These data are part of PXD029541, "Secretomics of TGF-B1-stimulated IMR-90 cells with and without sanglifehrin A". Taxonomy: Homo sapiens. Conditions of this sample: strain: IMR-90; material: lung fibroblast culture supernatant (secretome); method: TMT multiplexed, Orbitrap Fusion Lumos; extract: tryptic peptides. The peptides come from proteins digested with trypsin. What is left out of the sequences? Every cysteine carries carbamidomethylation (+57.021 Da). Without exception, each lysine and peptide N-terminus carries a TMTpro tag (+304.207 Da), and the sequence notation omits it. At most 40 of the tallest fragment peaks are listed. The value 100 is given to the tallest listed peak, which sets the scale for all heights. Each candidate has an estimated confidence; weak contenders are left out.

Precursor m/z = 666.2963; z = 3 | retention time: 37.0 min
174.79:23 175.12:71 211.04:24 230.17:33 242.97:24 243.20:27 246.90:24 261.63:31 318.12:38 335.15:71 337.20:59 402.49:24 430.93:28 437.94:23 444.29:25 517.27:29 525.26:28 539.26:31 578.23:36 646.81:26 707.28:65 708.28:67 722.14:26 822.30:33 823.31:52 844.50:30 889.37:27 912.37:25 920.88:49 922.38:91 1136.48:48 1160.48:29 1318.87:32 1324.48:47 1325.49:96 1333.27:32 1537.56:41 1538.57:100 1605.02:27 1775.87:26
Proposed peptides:
  RPDGEGCVDENECR (0.90)
Elemental formula: C71[13C]7H126N24[15N]2O31S2
Precursor error: -1.4 ppm
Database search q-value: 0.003
Neutral mass: 1995.867 Da
Residues whose order the peaks leave open: R1-D3, G4-V8, N11-E12
Interpreted peaks:
- 175.12: y1
- 335.15: y2
- 707.28: y5
- 337.20: b3++
- 1324.48: y11
- 318.12: y2-NH3
- 578.23: y4
- 822.30: y6